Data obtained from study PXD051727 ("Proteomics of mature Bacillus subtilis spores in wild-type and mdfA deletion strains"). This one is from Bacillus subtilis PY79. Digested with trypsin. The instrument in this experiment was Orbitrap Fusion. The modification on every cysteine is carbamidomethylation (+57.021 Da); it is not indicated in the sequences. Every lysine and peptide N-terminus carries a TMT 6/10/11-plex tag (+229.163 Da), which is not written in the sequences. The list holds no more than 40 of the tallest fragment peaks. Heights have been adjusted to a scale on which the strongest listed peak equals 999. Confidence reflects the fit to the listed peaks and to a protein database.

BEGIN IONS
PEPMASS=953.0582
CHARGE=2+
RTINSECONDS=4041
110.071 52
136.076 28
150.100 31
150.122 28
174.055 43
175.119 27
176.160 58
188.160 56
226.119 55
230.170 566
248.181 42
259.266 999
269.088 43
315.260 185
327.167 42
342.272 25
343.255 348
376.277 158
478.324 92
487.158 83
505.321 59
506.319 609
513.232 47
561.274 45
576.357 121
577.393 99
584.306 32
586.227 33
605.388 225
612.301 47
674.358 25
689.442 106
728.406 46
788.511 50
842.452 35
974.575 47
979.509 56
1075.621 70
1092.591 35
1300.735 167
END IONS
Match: IYVPQTGEVIAEK
Certainty: confident
Chemical formula: C82[13C]8H147N17[15N]2O25
Theoretical neutral mass: 1904.1025 Da
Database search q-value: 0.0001
From protein: Penicillin-binding protein 3 (pbpC, P42971)
Location: 311-323
Taxon: Bacillus subtilis
Neutral mass: 1904.102 Da
Peaks accounted for:
  136.076 imm. Y
  226.119 internal PQ
  230.170 cleaved tag
  315.260 a1
  327.167 internal PQT
  343.255 b1
  376.277 y1
  478.324 a2
  505.321 y2
  506.319 b2
  513.232 internal PQTGE
  576.357 y3
  577.393 a3
  605.388 b3
  612.301 internal PQTGEV
  689.442 y4
  788.511 y5
  974.575 y7
  1075.621 y8
  1300.735 y10